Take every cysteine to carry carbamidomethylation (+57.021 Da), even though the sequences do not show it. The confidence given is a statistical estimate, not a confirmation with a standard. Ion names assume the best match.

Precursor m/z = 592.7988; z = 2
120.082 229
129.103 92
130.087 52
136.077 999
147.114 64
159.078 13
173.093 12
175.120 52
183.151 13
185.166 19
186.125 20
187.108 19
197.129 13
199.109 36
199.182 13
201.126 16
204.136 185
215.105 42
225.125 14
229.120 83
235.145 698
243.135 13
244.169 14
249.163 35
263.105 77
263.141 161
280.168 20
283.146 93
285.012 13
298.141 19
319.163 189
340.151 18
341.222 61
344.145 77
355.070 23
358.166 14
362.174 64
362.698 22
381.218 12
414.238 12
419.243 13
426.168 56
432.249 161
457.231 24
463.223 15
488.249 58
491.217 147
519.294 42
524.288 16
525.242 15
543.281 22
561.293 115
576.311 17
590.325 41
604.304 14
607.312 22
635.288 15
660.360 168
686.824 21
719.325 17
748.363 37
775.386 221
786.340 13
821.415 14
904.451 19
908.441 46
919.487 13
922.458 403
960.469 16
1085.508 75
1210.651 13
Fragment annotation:
- 136.08: immonium Y
- 235.15: a2
- 922.46: y8
- 120.08: immonium F
- 775.39: y7
- 319.16: y3
- 204.14: y2
- 660.36: y6
- 432.25: y4
- 263.14: b2
- 491.22: internal FDVE
- 561.29: y5
- 129.10: y1-H2O
- 229.12: internal VE
- 344.15: internal DVE
- 263.11: internal FD
- 147.11: y1
- 362.17: internal FDV
- 426.17: internal YFD
- 130.09: y1-NH3
- 215.11: internal DV
- 457.23: internal DVEI
- 543.28: y5-H2O
- 186.13: y2-H2O
- 187.11: y2-NH3
- 904.45: y8-H2O
- 340.15: internal EID-H2O
- 201.13: internal VE-CO
- 525.24: b4
- 358.17: internal EID
- 225.13: internal EI-H2O
- 243.14: internal EI
- 414.24: y4-H2O
Potential peptides:
- VYFDVEIDGK: firm
Modifications: none; Elemental formula: C55H81N11O18; Monoisotopic mass: 1183.5761 Da; Mass error: +5.9 ppm; Backbone bonds with an ion: 8 of 9; Neutral mass: 1183.583 Da

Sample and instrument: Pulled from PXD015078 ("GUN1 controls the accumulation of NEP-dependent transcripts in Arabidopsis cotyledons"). This one is from Arabidopsis thaliana. Sample conditions: strain: Col-0; genotype: wild type; material: seedlings (cotyledons); treatment: lincomycin; time: 6 days after sowing; extract: soluble protein fraction. Digestion: trypsin. Mass spectrometer used: Q Exactive.